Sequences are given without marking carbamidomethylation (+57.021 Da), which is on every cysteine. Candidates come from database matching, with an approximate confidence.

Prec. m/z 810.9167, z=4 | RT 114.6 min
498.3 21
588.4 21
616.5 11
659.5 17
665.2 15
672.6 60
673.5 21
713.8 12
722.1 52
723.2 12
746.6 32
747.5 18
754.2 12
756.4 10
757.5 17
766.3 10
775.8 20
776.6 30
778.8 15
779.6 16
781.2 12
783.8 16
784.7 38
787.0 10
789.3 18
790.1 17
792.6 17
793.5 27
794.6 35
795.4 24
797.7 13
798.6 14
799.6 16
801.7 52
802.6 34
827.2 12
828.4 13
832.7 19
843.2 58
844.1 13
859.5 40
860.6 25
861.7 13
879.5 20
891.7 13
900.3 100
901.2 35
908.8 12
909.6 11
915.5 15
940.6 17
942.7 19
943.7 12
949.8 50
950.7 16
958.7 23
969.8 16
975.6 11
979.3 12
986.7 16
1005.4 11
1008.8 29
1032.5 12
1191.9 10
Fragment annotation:
m/z 588.4: y6
m/z 659.5: y7 +A
m/z 746.6: y8 +S
m/z 859.5: y9 +L
m/z 958.7: y10 +V
m/z 794.6: y16 2+
m/z 843.2: y17 2+ +P
m/z 900.3: y18 2+ +N
m/z 949.8: y19 2+ +V
m/z 498.3: b5
m/z 757.5: b7 +QM
m/z 828.4: b8 +A
m/z 722.1: b13 2+
m/z 1191.9: b22 2+
m/z 747.5: y8 M+1
m/z 860.6: y9 M+1
Possible identities:
1) ANQAIQMACQNLVNPASSQQQVLSAATVVAK (very likely, 90%)
Elemental formula: C135H230N42O46S2; Explained intensity: 37%; Backbone bonds with an ion: 12 of 30; Observed mass: 3239.638 Da

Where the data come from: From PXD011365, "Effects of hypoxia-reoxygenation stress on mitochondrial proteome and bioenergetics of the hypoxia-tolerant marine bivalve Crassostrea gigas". The analysed material came from Magallana gigas. Recorded for this sample: material: gill mitochondria; extract: phosphoprotein-enriched mitochondrial proteins. Digestion protease: trypsin. The fragmentation method was CID. Fragments were measured at unit resolution, so match them within 0.5 m/z.